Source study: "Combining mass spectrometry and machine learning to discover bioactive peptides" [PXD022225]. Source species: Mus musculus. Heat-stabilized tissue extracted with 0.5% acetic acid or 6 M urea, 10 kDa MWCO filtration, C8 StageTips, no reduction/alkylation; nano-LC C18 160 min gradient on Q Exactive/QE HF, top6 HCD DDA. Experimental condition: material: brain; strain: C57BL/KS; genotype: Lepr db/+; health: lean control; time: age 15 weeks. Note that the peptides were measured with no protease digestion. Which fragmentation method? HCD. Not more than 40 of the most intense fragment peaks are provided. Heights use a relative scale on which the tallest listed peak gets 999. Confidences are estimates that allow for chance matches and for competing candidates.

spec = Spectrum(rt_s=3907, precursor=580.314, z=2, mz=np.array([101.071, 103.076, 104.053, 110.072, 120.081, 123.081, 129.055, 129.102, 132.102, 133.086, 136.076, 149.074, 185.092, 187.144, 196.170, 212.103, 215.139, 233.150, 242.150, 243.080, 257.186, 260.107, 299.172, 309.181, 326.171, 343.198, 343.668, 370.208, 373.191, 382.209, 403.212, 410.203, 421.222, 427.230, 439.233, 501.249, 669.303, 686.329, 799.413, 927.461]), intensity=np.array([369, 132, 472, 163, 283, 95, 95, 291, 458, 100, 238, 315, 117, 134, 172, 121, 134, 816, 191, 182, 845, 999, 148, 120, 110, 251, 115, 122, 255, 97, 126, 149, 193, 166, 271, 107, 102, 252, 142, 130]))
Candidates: {"MQIQQGLQTL": 0.99}
Molecular formula: C49H86N14O16S
Bond coverage: 7 of 9
Taxon: Mus musculus
Observed mass: 1158.613 Da
Residues the ladder does not order: M1-Q2, Q5-G6
Assigned peaks: imm(Q) at 101.071; imm(M) at 104.053; y(1) at 132.102; y(2)-H2O at 215.139; y(2) at 233.150; int(QI) at 242.150; b(2)-NH3 at 243.080; b(2) at 260.107; int(QGL) at 299.172; y(3)-H2O at 343.198; int(QIQ) at 370.208; b(3) at 373.191; int(IQQG) at 427.230; b(4) at 501.249; b(6)-NH3 at 669.303; b(6) at 686.329; b(7) at 799.413